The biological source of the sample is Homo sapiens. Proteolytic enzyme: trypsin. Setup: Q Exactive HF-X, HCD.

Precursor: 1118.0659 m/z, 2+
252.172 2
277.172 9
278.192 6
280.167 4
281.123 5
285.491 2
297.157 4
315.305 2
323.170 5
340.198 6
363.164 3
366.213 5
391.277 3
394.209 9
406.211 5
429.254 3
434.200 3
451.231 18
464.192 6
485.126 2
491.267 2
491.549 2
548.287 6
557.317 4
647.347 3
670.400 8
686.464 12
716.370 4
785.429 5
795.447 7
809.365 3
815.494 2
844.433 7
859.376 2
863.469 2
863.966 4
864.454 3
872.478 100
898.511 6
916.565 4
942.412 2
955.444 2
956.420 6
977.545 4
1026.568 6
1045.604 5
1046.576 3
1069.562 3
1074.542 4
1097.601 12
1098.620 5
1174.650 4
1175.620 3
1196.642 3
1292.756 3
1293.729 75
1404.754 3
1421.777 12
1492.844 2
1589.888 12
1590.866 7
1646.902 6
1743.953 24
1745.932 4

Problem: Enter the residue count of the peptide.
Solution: Residues: 21.

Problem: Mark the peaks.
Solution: b(4)-H3PO4 281.123; internal-PAQ 297.157; internal-PGPA 323.170; b(5)-H3PO4 394.209; y(3) 429.254; internal-PGPAQ 451.231; b(6)-H3PO4 491.267; b(7)-H3PO4 548.287; y(4) 557.317; y(5) 670.400; b(9)-H3PO4 716.370; y(6) 785.429; y(14)(2+) 795.447; b(10)-H3PO4 844.433; y(16)-H2O(2+) 863.469; y(16)-NH3(2+) 863.966; y(16)(2+) 872.478; y(7) 898.511; b(10) 942.412; y(18)(2+) 977.545; y(8) 1026.568; y(9) 1097.601; y(11) 1293.729; y(12)-NH3 1404.754; y(12) 1421.777; y(13) 1492.844; y(14) 1589.888; y(15) 1646.902; y(16) 1743.953

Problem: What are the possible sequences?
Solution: GGS[+79.9663]PLPGPAQPVAQLDLQTFR[+6.0201]
Confidence in the match: 99%
Alternatives: none close

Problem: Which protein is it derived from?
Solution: Cyclin-O (CCNO, P22674), residues 79 to 99.

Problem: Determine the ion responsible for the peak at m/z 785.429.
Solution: m/z 785.429 is y(6): the last 6 residues (DLQTFR), charge 1+.